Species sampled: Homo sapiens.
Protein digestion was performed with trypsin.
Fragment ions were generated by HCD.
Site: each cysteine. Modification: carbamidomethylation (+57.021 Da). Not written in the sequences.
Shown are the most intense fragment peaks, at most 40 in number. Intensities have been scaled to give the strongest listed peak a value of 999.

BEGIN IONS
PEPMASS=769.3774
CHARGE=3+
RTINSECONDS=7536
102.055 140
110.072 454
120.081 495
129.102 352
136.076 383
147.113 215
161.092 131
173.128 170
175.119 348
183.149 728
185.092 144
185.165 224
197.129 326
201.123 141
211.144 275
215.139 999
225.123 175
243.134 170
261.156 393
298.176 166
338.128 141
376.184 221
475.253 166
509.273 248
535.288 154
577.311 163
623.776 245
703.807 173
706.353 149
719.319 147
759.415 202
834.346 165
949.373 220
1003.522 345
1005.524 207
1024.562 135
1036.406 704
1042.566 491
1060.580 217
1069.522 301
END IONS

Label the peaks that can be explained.
215.14 (a2); 183.15 (PI-CO internal); 1036.41 (y9); 1042.57 (b10-H2O); 110.07 (imm(H)); 261.16 (y2); 129.10 (y1-H2O); 197.13 (VP internal); 211.14 (PI internal); 509.27 (b5-H2O); 623.78 (y11²⁺); 376.18 (y3); 949.37 (y8); 1060.58 (b10); 147.11 (y1); 759.42 (b7-H2O); 225.12 (b2-H2O); 173.13 (IS-CO internal); 243.13 (b2); 298.18 (PIS internal); 475.25 (y4); 834.35 (y7); 719.32 (y6); 185.09 (PS internal); 201.12 (IS internal); 102.06 (a1)

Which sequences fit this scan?
EIGNLLHPSVPISN[Deamidated]DEDVDNK (99%)

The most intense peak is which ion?
The signal at m/z 215.139 corresponds to a2, namely the first 2 residues (EI), charge 1+, minus CO.

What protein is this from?
Serine--tRNA ligase, cytoplasmic (SARS1, P49591), residues 134 to 154.

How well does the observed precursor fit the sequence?
Calculated m/z: 769.3764; error: +1.3 ppm.